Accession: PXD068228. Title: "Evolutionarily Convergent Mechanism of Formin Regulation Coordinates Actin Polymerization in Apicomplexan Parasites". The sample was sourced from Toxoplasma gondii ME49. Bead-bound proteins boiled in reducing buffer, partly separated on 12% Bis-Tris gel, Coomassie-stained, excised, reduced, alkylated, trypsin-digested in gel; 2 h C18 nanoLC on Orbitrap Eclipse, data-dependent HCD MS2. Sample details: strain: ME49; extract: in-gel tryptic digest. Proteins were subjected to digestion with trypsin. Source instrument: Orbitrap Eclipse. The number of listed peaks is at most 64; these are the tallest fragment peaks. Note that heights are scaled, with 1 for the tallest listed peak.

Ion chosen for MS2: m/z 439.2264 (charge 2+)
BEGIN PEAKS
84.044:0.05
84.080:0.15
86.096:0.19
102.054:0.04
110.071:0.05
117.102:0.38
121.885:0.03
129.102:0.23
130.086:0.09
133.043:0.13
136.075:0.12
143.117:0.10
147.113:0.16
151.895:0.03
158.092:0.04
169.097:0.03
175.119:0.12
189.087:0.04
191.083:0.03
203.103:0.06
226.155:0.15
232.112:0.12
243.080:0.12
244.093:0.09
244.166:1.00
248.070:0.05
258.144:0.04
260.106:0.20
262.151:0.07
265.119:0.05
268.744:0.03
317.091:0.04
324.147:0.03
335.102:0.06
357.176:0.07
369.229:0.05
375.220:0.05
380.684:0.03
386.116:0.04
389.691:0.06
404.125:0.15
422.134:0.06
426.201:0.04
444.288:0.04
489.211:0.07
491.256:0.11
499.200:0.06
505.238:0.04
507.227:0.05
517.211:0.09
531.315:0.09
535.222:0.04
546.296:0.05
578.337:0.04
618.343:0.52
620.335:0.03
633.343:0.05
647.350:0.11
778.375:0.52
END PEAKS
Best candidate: VC(cam)SSSIPK, confident, 99%
Modifications: carbamidomethylation on C2
Explained intensity: 59%
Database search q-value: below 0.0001
From protein: Poly(ADP-ribose) polymerase and DNA-Ligase Zn-finger region domain-containing protein (TGME49_293510, A0A125YUF2)
Residues: 56-63
Protein's organism: Toxoplasma gondii
Annotation: 147.113: y(1), 244.166: y(2), 444.288: y(4), 531.315: y(5), 618.343: y(6), 778.375: y(7), 389.691: y(7)²⁺, 260.106: b(2), 129.102: y(1)-H2O, 130.086: y(1)-NH3, 226.155: y(2)-H2O, 380.684: y(7)-H2O²⁺, 232.112: a(2), 248.070: internal-C(cam)S, 317.091: internal-C(cam)SS-H2O, 335.102: internal-C(cam)SS, 422.134: internal-C(cam)SSS, 84.080: Imm-K-NH3, 86.096: Imm-L/I, 133.043: Imm-C(cam)